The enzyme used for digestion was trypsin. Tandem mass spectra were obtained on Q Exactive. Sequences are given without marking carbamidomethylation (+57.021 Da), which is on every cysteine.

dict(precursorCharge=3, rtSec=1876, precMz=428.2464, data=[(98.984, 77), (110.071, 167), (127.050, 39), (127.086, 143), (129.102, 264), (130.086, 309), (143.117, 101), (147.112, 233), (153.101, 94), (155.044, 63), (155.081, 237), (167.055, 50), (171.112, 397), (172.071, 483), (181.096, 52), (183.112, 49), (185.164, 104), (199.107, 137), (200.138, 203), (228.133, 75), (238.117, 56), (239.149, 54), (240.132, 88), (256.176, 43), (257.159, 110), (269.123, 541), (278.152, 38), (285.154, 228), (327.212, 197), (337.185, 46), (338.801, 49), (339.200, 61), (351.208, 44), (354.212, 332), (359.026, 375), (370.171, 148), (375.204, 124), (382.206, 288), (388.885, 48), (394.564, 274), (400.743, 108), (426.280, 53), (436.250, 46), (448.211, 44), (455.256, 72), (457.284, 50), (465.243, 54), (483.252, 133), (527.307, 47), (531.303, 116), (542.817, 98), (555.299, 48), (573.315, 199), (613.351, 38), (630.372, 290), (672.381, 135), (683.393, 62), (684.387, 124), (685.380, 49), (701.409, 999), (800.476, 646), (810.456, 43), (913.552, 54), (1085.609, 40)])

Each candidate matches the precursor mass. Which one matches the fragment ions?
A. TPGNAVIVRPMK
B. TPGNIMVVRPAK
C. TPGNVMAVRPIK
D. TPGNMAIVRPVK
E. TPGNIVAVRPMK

Selected: E, TPGNIVAVRPMK.

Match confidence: high
Assignments: 147.112: y1, 278.152: y2, 375.204: y3, 531.303: y4, 630.372: y5, 701.409: y6, 351.208: y6^2, 800.476: y7, 400.743: y7^2, 913.552: y8, 457.284: y8^2, 542.817: y10^2, 394.564: y11^3, 199.107: b2, 370.171: b4, 483.252: b5, 129.102: y1-H2O, 130.086: y1-NH3, 613.351: y5-NH3, 684.387: y6-NH3, 181.096: b2-H2O, 238.117: b3-H2O, 465.243: b5-H2O, 171.112: a2, 228.133: a3, 455.256: a5, 127.086: int(PG-CO), 155.081: int(PG), 172.071: int(GN), 256.176: int(VR), 269.123: int(PGN), 285.154: int(GNI), 327.212: int(AVR), 382.206: int(PGNI), 426.280: int(VAVR)